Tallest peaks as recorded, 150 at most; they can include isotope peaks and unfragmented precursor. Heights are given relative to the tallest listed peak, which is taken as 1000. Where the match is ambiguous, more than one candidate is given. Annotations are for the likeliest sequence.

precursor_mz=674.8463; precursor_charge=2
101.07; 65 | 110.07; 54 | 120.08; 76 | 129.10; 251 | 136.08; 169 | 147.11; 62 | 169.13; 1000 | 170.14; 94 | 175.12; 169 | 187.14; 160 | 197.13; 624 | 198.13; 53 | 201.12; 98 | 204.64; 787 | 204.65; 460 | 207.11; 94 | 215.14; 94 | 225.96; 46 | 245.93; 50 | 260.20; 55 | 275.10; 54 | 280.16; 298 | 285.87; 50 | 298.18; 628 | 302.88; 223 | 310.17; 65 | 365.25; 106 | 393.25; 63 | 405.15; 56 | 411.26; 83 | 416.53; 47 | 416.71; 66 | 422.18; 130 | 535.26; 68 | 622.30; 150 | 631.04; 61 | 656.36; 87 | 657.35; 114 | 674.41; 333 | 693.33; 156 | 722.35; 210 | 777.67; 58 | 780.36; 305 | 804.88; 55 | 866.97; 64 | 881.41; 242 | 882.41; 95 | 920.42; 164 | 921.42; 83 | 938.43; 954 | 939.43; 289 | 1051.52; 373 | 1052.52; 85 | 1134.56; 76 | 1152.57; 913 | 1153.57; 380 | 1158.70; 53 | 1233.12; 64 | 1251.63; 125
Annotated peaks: 175.12 -> y1 +R, 422.18 -> y3 +SC[Carbamidomethyl], 535.26 -> y4 +I, 622.30 -> y5 +S, 693.33 -> y6 +A, 780.36 -> y7 +S, 881.41 -> y8 +T, 938.43 -> y9 +G, 1051.52 -> y10 +L, 1152.57 -> y11 +T, 1251.63 -> y12 +V, 197.13 -> b2 +PV, 298.18 -> b3 +T, 411.26 -> b4 +L, 656.36 -> b7 +GTS, 405.15 -> y3-NH3, 920.42 -> y9-H2O, 1134.56 -> y11-H2O, 280.16 -> b3-H2O, 393.25 -> b4-H2O, 169.13 -> a2, 187.14 -> internal TL-CO, 201.12 -> internal VT, 215.14 -> internal TL, 170.14 -> a2 13C, 198.13 -> b2 13C, 882.41 -> y8 13C, 921.42 -> y9-H2O 13C, 939.43 -> y9 13C, 1052.52 -> y10 13C, 1153.57 -> y11 13C
Best hit: PVTLGTSASISC[Carbamidomethyl]R
Assignment confidence: high, 99%
Modified residues: carbamidomethylation on C12
Bonds covered: 11 of 12
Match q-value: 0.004
Observed mass: 1347.678 Da

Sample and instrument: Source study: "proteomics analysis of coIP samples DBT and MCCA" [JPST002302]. organism=Mus musculus. Conditions of this sample: genotype: wild type; treatment: anti-MCCA antibody pull-down. Proteins were proteolysed with trypsin. Mass spectrometer: Q Exactive. Fragmentation method: HCD.